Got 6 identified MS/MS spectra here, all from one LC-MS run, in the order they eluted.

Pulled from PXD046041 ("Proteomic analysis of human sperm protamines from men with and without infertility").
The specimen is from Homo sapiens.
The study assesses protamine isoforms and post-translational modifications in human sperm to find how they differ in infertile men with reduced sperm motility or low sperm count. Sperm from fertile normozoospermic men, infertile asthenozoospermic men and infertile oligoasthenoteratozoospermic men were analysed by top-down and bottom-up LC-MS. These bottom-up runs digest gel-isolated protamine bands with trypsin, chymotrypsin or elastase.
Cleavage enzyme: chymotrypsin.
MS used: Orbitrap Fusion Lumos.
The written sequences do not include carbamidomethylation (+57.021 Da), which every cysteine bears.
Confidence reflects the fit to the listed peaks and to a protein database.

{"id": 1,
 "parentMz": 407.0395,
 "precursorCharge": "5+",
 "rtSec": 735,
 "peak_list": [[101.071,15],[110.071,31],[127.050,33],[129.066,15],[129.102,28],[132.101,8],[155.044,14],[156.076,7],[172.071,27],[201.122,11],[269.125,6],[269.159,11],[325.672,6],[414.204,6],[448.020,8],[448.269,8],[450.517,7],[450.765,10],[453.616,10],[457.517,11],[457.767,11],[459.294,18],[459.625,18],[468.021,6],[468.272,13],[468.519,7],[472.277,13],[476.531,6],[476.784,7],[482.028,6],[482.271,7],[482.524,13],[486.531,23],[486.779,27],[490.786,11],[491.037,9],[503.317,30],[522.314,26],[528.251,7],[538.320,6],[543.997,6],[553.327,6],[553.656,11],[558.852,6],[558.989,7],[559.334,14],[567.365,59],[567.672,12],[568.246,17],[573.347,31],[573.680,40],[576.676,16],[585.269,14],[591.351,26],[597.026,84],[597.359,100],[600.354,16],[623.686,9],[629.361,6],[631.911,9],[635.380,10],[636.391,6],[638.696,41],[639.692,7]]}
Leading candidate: AGNAARDNKKTRIIPRHL
How sure: very strong, 99%
Monoisotopic mass: 2030.1610 Da
Explained intensity: 45%
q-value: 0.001
Precursor neutral mass: 2030.161 Da
Peak assignments: 132.101 y1+, 269.159 y2+, 522.314 y4+, 503.317 y8++, 567.365 y9++, 459.294 y11+++, 573.347 y14+++, 597.026 y15+++, 129.066 b2+, 558.852 y9-NH3++, 101.071 a2+, 110.071 immonium H, 459.625 y11+++ iso1, 573.680 y14+++ iso1, 597.359 y15+++ iso1

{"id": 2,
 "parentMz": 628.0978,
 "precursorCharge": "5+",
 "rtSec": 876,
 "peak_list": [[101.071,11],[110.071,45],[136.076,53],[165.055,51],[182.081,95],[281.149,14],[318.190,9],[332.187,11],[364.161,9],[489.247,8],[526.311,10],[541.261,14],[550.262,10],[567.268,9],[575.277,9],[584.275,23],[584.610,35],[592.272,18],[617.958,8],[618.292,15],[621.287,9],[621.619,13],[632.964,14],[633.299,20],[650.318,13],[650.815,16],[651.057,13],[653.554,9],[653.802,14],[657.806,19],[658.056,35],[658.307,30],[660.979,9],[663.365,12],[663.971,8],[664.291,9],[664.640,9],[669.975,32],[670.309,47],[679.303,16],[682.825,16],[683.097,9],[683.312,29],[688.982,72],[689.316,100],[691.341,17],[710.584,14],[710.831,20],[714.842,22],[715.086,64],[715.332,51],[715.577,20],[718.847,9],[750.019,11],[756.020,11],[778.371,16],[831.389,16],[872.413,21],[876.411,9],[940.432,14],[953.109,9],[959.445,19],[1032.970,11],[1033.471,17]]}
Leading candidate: RQQLHGQEQGHHGQEEQGLSPEHVEVY
How sure: very strong, 99%
Monoisotopic mass: 3135.4507 Da
Explained intensity: 53%
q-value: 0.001
Precursor neutral mass: 3135.453 Da
Peak assignments: 182.081 y1+, 281.149 y2+, 872.413 y7+, 959.445 y8+, 526.311 b4+, 663.365 b5+, 332.187 b5++, 489.247 b8++, 650.318 b11++, 718.847 b12++, 541.261 b14+++, 584.275 b15+++, 940.432 b16++, 669.975 b17+++, 1032.970 b18++, 688.982 b18+++, 364.161 internal PEH, 592.272 internal PEHVE, 691.341 internal PEHVEV, 101.071 immonium Q, 110.071 immonium H, 136.076 immonium Y, 584.610 b15+++ iso1, 650.815 b11++ iso1, 670.309 b17+++ iso1, 689.316 b18+++ iso1, 1033.471 b18++ iso1

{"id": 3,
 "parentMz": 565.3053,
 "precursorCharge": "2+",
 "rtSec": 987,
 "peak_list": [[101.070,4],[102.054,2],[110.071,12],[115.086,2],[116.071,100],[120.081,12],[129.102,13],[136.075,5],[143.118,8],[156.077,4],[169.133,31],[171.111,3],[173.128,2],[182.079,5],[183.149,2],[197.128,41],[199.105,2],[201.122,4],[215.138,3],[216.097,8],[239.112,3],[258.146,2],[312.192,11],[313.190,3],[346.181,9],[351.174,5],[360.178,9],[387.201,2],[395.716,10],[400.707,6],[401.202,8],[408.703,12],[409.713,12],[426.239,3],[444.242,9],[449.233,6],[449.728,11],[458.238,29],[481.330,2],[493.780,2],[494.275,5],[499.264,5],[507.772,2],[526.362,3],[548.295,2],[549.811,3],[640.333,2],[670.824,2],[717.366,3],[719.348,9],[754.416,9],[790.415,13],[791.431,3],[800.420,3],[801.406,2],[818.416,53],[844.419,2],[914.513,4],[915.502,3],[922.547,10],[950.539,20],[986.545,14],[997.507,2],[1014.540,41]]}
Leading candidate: TNTM(ox)RVVPVP
How sure: very strong, 99%
Monoisotopic mass: 1128.5961 Da
Explained intensity: 65%
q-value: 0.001
Precursor neutral mass: 1128.596 Da
Peak assignments: 116.071 y1+, 215.138 y2+, 312.192 y3+, 914.513 y8+, 216.097 b2+, 719.348 b6+, 360.178 b6++, 818.416 b7+, 409.713 b7++, 458.238 b8++, 1014.540 b9+, 507.772 b9++, 197.128 y2-H2O+, 351.174 b6-H2O++, 754.416 b7-CH4SO+, 400.707 b7-H2O++, 401.202 b7-NH3++, 449.233 b8-H2O++, 449.728 b8-NH3++, 950.539 b9-CH4SO+, 997.507 b9-NH3+, 499.264 b9-NH3++, 986.545 a9+

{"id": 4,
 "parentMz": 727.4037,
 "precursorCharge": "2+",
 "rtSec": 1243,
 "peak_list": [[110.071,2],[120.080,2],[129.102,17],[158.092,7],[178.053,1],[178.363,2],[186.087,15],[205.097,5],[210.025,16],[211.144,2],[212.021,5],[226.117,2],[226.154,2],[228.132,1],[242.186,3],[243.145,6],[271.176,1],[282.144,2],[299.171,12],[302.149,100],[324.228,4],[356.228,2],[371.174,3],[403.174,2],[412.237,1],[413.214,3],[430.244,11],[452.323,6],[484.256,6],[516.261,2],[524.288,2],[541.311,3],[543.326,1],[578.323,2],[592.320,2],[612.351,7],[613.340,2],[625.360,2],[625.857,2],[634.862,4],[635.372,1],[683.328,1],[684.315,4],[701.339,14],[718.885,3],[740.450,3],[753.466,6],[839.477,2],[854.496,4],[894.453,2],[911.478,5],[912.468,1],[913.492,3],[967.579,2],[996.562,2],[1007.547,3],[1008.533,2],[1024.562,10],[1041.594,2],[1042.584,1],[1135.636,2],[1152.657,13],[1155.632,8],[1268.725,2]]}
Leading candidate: NAINKCPLLKPW
How sure: very strong, 99%
Monoisotopic mass: 1452.7911 Da
Explained intensity: 79%
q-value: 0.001
Precursor neutral mass: 1452.793 Da
Peak assignments: 205.097 y1+, 302.149 y2+, 430.244 y3+, 543.326 y4+, 753.466 y6+, 913.492 y7+, 1041.594 y8+, 1155.632 y9+, 578.323 y9++, 1268.725 y10+, 634.862 y10++, 186.087 b2+, 299.171 b3+, 413.214 b4+, 541.311 b5+, 701.339 b6+, 911.478 b8+, 1024.562 b9+, 1152.657 b10+, 625.360 b11++, 412.237 y3-H2O+, 282.144 b3-NH3+, 524.288 b5-NH3+, 683.328 b6-H2O+, 684.315 b6-NH3+, 894.453 b8-NH3+, 1135.636 b10-NH3+, 158.092 a2+, 271.176 a3+, 996.562 a9+, 718.885 precursor-NH3++, 211.144 internal PL, 226.154 internal KP, 242.186 internal LK, 243.145 internal NK, 324.228 internal PLL, 356.228 internal INK, 371.174 internal CPL, 403.174 internal NKC, 452.323 internal PLLK, 484.256 internal CPLL, 516.261 internal INKC, 625.857 b11++ iso1

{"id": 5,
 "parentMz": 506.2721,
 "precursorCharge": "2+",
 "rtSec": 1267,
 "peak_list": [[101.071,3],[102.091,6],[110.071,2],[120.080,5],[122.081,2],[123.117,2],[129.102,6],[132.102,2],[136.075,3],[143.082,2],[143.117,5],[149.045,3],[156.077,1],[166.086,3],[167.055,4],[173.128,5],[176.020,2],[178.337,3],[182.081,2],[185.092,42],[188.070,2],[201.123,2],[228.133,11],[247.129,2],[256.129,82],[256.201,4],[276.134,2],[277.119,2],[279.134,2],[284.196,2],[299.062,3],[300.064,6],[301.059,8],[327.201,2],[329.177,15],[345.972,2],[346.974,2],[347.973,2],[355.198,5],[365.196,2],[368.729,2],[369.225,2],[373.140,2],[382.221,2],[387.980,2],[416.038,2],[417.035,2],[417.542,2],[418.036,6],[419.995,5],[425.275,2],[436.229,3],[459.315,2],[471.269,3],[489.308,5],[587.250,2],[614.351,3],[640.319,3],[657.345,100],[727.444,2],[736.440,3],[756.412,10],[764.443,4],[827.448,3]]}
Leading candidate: (ac)-AAAVPQRAW
How sure: very strong, 99%
Monoisotopic mass: 1010.5298 Da
Explained intensity: 66%
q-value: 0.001
Precursor neutral mass: 1010.530 Da
Peak assignments: 276.134 y2+, 657.345 y5+, 329.177 y5++, 756.412 y6+, 827.448 y7+, 185.092 b2+, 256.129 b3+, 355.198 b4+, 640.319 y5-NH3+, 228.133 a3+, 327.201 a4+, 143.082 internal AA, 382.221 internal PQR, 101.071 immonium Q

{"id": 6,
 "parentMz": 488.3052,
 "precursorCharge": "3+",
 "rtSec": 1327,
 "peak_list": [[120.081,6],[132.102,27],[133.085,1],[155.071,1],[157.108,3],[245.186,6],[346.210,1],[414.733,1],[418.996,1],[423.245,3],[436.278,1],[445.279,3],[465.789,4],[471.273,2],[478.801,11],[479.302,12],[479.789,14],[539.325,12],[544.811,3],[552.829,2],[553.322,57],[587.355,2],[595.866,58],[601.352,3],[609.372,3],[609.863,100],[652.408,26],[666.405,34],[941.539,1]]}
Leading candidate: RHLRQPGIFLIL
How sure: very strong, 99%
Monoisotopic mass: 1461.8932 Da
Explained intensity: 65%
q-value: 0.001
Precursor neutral mass: 1461.894 Da
Peak assignments: 132.102 y1+, 245.186 y2+, 346.210 b5++, 423.245 b7++, 479.789 b8++, 553.322 b9++, 609.863 b10++, 666.405 b11++, 414.733 b7-NH3++, 941.539 b8-NH3+, 471.273 b8-NH3++, 544.811 b9-NH3++, 601.352 b10-NH3++, 120.081 immonium F